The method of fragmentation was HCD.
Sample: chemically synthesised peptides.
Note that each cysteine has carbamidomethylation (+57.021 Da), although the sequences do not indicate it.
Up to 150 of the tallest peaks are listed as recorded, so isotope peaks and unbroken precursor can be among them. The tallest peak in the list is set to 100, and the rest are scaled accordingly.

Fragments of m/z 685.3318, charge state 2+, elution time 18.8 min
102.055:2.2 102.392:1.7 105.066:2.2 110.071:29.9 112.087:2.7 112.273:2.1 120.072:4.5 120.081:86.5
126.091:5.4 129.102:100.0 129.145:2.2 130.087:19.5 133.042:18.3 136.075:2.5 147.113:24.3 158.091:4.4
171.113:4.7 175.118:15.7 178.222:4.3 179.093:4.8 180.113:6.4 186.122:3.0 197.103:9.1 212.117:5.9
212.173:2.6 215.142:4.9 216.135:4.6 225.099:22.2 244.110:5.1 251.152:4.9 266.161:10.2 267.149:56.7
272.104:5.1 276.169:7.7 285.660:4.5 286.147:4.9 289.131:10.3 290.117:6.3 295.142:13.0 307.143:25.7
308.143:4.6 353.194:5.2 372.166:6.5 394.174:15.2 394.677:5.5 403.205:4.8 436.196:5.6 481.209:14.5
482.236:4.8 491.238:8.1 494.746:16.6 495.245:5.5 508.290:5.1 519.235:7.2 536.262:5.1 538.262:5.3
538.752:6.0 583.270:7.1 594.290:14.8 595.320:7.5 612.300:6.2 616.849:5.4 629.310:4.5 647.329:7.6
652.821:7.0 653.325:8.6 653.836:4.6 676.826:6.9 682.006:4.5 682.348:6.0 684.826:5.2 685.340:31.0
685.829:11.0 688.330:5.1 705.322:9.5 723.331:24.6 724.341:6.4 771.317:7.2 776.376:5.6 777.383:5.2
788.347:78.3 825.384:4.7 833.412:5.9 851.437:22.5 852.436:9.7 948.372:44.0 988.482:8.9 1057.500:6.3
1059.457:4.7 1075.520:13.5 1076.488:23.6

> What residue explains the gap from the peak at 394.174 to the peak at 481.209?
The gap comes to 87.035. The residue that fits is serine (S), residue mass 87.032.

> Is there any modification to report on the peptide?
No modification to report.

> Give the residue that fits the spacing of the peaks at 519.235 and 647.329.
The residue matching the gap of 128.094 is lysine (K), residue mass 128.095.

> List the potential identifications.
FFSHKELSSCK
Conf.: firm, 99%
Close rivals: none

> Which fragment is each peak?
| m/z | ion |
|---|---|
| 102.055 | imm(E) |
| 110.071 | imm(H) |
| 120.081 | imm(F) |
| 129.102 | y1-H2O |
| 130.087 | y1-NH3 |
| 133.042 | imm(C(cam)) |
| 147.113 | y1 |
| 197.103 | int. SH-CO |
| 225.099 | int. SH |
| 266.161 | int. HK |
| 267.149 | a2 |
| 289.131 | y2-H2O |
| 290.117 | y2-NH3 |
| 295.142 | b2 |
| 307.143 | y2 |
| 308.143 | y2 M+1 |
| 353.194 | int. SHK |
| 372.166 | int. FSH |
| 394.174 | y3 |
| 481.209 | y4 |
| 482.236 | int. SHKE |
| 491.238 | a4 |
| 494.746 | y8²⁺ |
| 495.245 | y8²⁺ M+1 |
| 508.290 | int. HKEL |
| 519.235 | b4 |
| 538.262 | y9²⁺ |
| 594.290 | y5 |
| 647.329 | b5 |
| 705.322 | y6-H2O |
| 723.331 | y6 |
| 724.341 | y6 M+1 |
| 776.376 | b6 |
| 777.383 | b6 M+1 |
| 833.412 | y7-H2O |
| 988.482 | y8 |
| 1057.500 | y9-H2O |
| 1075.520 | y9 |

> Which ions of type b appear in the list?
b2, b4, b5 and b6.

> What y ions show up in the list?
y1, y2, y3, y4, y5, y6, y8 and y9.